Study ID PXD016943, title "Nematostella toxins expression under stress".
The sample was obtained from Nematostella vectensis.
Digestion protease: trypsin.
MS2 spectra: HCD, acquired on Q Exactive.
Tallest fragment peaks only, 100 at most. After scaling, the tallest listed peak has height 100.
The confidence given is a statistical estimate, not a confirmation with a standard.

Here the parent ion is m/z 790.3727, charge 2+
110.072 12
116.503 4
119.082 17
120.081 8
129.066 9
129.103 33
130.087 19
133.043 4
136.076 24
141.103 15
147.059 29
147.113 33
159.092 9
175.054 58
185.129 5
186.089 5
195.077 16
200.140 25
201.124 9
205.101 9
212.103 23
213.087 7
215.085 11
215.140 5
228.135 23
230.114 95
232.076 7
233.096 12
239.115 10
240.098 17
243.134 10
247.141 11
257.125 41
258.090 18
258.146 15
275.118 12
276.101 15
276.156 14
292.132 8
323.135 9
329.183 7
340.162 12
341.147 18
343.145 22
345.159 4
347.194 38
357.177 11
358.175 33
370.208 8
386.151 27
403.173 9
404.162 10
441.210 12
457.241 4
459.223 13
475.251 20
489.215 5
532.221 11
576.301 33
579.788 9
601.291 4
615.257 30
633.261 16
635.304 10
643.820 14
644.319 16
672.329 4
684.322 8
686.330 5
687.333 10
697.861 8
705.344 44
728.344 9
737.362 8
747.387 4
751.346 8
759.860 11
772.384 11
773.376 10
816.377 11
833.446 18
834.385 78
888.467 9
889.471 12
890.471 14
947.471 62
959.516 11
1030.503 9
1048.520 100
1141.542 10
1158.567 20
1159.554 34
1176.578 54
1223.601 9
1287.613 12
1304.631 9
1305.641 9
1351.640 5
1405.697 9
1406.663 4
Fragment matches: y1-H2O = 129.103, y1-NH3 = 130.087, a1 = 147.059, y1 = 147.113, b1 = 175.054, internal-TQ-H2O = 212.103, internal-TL = 215.140, internal-TQ = 230.114, internal-LE = 243.134, internal-QQ = 257.125, b2-H2O = 258.090, y2-H2O = 258.146, b2 = 276.101, y2 = 276.156, y3-H2O = 329.183, internal-TQQ-H2O = 340.162, y3 = 347.194, internal-TQQ = 358.175, b3-H2O = 386.151, b3 = 404.162, y4-H2O = 457.241, internal-TQQT = 459.223, y4 = 475.251, b4 = 532.221, y5 = 576.301, y10-H2O 2+ = 579.788, b5-H2O = 615.257, y11-H2O 2+ = 643.820, y11-H2O 2+ 13C = 644.319, y6-H2O = 687.333, y6 = 705.344, b6-H2O = 728.344, y7-H2O = 816.377, y7 = 834.385, y8 = 947.471, y9-H2O = 1030.503, y9 = 1048.520, y10-H2O = 1158.567, y10-NH3 = 1159.554, y10 = 1176.578, y11-NH3 = 1287.613, y11 = 1304.631, y11 13C = 1305.641, y12 = 1405.697
Rank 1: [Carbamyl]-MTQQTLEETQAEK (confidence 90%)
Modifications: carbamylation on the N-terminus
Formula: C63H106N18O27S
Theoretical neutral mass: 1578.7196 Da
Precursor error: +7.1 ppm
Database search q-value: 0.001